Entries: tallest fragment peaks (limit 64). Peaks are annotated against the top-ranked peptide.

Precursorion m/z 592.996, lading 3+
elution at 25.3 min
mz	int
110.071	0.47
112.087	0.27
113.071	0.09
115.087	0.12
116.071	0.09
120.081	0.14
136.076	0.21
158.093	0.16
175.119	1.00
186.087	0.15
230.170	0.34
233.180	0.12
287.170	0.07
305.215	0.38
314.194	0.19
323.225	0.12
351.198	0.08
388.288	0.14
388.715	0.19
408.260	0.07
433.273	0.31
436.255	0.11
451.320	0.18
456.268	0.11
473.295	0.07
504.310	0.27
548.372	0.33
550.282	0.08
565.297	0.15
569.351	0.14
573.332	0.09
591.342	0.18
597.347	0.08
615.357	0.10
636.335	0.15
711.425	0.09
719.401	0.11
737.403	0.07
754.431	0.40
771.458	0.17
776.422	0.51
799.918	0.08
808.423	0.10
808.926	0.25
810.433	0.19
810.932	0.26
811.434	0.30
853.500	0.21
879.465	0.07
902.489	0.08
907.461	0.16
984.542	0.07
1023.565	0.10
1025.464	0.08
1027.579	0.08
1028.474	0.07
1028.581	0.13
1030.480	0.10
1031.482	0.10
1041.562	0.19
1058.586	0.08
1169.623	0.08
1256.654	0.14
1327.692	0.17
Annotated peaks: 175.119: y1, 473.295: y4, 771.458: y7, 1058.586: y10, 433.273: b1, 504.310: b2, 591.342: b3, 719.401: b4, 776.422: b5, 907.461: b6, 158.093: y1-NH3, 314.194: y2-NH3, 456.268: y4-NH3, 569.351: y5-NH3, 754.431: y7-NH3, 853.500: y8-NH3, 984.542: y9-NH3, 1041.562: y10-NH3, 1169.623: y11-NH3, 1256.654: y12-NH3, 1327.692: y13-NH3, 573.332: b3-H2O, 879.465: a6, 186.087: internal QG, 112.087: imm. R-NH3, 305.215: whole tag
Potential peptides: {"(+304.21)-QASQGMVGQLAARR": "99%"}
Modifications: a TMTpro tag on the N-terminus; Theoretical neutral mass: 1775.9749 Da; Matched intensity: 51%; Cleavages seen: 9 of 13; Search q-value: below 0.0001; Source protein: RuvB-like 2 (RUVBL2, Q9Y230); Precursor neutral mass: 1775.966 Da; Residues the ladder does not order: G8-L10, A11-R13

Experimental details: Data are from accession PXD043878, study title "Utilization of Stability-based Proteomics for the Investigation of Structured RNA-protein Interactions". Source species: Homo sapiens. Experimental condition: strain: LNCaP; material: nuclear lysate. The protein sample was treated with trypsin for digestion. The instrument in this experiment was Orbitrap Exploris 480; ions were fragmented by HCD.